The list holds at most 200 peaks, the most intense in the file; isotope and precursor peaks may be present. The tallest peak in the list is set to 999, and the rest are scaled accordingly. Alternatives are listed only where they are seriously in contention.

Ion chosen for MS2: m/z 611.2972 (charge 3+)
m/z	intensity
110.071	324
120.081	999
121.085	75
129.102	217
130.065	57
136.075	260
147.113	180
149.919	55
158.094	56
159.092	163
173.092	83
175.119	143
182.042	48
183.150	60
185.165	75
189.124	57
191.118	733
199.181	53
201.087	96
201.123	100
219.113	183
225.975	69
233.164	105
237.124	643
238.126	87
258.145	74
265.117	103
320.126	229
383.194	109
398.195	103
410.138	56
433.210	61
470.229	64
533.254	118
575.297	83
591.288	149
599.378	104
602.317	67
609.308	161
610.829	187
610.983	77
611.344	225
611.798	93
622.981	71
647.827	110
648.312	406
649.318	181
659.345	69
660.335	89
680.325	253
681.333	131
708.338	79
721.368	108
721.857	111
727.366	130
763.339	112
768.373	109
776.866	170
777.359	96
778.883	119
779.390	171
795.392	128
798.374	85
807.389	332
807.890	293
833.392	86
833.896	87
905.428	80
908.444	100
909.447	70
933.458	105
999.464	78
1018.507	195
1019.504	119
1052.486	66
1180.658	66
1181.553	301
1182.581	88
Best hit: AFGDFLYDEIKEEQK (0.99)
Formula: C84H122N18O28; Monoisotopic mass: 1830.8676 Da; Share of listed intensity explained: 43%; Backbone bonds with an ion: 8 of 14; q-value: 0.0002; Precursor neutral mass: 1830.870 Da; Residues the ladder does not order: A1-F2, D8-K11, E12-Q14
Peak identities:
ion	m/z
imm. F	120.081
a2	191.118
y13++	807.389
y9	1181.553
y13++ 13C	807.890
imm. Y	136.075
int(FGD)	320.126
y1-H2O	129.102
y8	1018.507
b2	219.113
y1	147.113
y12++ 13C	779.390
y9++	591.288
y12++	778.883
y8 13C	1019.504
y4	533.254
y10++	647.827
y11++	721.368
y13-H2O++	798.374
imm. F 13C	121.085
y2-NH3	258.145
int(GDFL)	433.210

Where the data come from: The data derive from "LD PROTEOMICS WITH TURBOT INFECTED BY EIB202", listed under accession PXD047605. The sample analysed here came from Scophthalmus maximus. Conditions of this sample: material: liver lipid droplets; time: 48 hours post-injection; treatment: PBS injection (control). Peptides were generated by digestion with trypsin. The measurements used Q Exactive HF as the mass spectrometer and HCD for fragmentation.